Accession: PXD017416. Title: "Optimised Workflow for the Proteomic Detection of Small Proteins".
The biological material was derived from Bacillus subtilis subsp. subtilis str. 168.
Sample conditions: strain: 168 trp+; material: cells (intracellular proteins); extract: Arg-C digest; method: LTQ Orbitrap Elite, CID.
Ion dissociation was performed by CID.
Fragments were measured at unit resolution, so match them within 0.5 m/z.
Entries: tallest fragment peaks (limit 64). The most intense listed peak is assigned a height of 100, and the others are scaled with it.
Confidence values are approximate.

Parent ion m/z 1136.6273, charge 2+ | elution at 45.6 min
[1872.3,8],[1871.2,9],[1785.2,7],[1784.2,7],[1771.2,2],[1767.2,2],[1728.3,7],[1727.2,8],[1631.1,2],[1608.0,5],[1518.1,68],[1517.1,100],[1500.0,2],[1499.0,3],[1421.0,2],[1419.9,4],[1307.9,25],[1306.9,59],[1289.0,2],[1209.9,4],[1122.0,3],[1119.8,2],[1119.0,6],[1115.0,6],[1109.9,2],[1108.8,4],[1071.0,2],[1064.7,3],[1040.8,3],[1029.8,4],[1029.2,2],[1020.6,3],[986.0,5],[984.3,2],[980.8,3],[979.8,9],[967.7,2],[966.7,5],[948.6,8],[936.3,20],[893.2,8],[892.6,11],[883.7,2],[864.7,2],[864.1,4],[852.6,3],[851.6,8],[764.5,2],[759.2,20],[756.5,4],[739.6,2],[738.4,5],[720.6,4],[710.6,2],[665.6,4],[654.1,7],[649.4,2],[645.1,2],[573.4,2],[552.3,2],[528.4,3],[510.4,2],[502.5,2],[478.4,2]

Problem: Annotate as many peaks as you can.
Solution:
y(4)	502.5
y(5) +Y	665.6
y(6) +V	764.5
y(7) +S	851.6
y(8) +K	979.8
y(9) +E	1108.8
y(10) +T	1209.9
y(11) +P	1306.9
y(11) 2+	654.1
y(12) +L	1419.9
y(13) +P	1517.1
y(13) 2+	759.2
y(15) +PI	1727.2
y(15) 2+	864.1
y(16) +G	1784.2
y(16) 2+	892.6
y(17) +S	1871.2
y(17) 2+	936.3
y(18) 2+ +V	986.0
y(19) 2+ +S	1029.2
y(20) 2+ +A	1064.7
b(9)	756.5
b(11) +PL	966.7
b(17)	1608.0
y(11)-H2O	1289.0
y(13)-H2O	1499.0
y(16)-NH3	1767.2
b(7)-H2O	528.4
b(9)-H2O	738.4
b(11)-H2O	948.6
y(7) isotope	852.6
b(11) isotope	967.7
y(8) isotope	980.8
y(9) isotope	1109.9
y(11) isotope	1307.9
y(12) isotope	1421.0
y(13) isotope	1518.1
y(15) isotope	1728.3
y(16) isotope	1785.2

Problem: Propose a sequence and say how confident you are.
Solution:
* SGASVSGPIPLPTEKSVYTILR	0.99

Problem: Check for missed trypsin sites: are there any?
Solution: missed=1; after K15.

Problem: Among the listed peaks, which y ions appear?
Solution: y4, y5, y6, y7, y8, y9, y10, y11, y12, y13, y15, y16, y17, y18, y19 and y20.

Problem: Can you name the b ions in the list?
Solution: b9, b11 and b17.